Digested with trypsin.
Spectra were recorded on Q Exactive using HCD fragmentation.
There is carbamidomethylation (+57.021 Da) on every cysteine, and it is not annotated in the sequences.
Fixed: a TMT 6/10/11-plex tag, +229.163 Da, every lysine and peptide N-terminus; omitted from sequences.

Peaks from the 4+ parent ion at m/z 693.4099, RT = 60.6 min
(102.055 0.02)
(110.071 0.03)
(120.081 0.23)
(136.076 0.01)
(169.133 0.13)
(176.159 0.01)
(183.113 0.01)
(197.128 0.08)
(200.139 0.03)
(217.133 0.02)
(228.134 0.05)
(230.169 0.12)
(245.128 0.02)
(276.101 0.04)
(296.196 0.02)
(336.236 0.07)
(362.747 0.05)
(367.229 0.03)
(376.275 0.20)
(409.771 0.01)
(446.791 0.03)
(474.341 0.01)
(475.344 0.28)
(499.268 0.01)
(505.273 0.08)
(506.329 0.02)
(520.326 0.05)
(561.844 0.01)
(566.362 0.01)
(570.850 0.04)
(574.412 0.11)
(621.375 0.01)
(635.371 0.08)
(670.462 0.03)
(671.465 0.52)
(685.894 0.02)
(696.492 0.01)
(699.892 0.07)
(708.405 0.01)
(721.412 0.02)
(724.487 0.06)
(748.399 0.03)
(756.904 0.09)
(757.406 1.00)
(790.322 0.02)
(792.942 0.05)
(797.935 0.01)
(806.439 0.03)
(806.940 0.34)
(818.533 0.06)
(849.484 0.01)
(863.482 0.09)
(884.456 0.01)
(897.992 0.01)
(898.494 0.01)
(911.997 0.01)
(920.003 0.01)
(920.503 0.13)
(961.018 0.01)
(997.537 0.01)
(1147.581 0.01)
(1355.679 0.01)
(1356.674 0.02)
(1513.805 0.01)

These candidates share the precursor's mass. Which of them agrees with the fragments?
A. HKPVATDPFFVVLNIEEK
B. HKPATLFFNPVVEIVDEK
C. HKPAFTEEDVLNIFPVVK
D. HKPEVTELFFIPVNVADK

C fits best. Counting the matched b and y ions gives 5 for A, 6 for B, 21 for C and 4 for D.

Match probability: 0.99
Assigned peaks:
102.055  imm(E)
110.071  imm(H)
120.081  imm(F)
169.133  internal PV-CO
197.128  internal PV
200.139  internal LN-CO
217.133  internal FP-CO
228.134  internal LN
230.169  tag ion
245.128  internal FP
296.196  internal PVV
336.236  y4++
362.747  b2++
367.229  b1
376.275  y1
409.771  y5++
446.791  b4++
475.344  y2
505.273  b9+++
520.326  b5++
561.844  b6-H2O++
570.850  b6++
574.412  y3
635.371  b7++
671.465  y4
696.492  a2
699.892  b8++
724.487  b2
748.399  b9-H2O++
757.406  b9++
797.935  b10-H2O++
806.940  b10++
818.533  y5
863.482  b11++
911.997  b12-NH3++
920.503  b12++
1513.805  b9